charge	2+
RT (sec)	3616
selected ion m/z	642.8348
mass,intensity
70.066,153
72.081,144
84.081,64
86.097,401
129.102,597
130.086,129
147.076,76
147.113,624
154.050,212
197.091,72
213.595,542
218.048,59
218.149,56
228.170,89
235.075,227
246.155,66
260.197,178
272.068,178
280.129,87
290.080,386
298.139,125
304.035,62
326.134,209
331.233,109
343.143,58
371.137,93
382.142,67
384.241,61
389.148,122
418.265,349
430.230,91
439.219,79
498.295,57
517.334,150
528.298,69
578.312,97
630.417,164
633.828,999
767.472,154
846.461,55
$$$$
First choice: EC[Carbamidomethyl]VEHLVSALK, near certain, 99%
Precursor error: +0.5 ppm; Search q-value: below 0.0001; From protein: Aldose reductase (CNAG_05521, J9VWX4); Neutral mass: 1283.655 Da
Marked peaks:
72.081: imm. V
84.081: imm. K-17
86.097: imm. L/I
129.102: y1-18
130.086: y1-17
147.113: y1
260.197: y2
272.068: b2-18
290.080: b2
331.233: y3
371.137: b3-18
384.241: y7^2
389.148: b3
418.265: y4
498.295: y9^2
517.334: y5
578.312: y10^2
630.417: y6
633.828: p-18^2
767.472: y7

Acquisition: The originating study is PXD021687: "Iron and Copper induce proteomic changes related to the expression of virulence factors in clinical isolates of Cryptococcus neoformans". Source organism: Cryptococcus neoformans VNI. Sample conditions: strain: clinical isolate 2807 (VNI); material: cytoplasmic protein extract of yeast cells; medium: minimal medium. Digestion enzyme: trypsin. The instrument in this experiment was Q Exactive HF.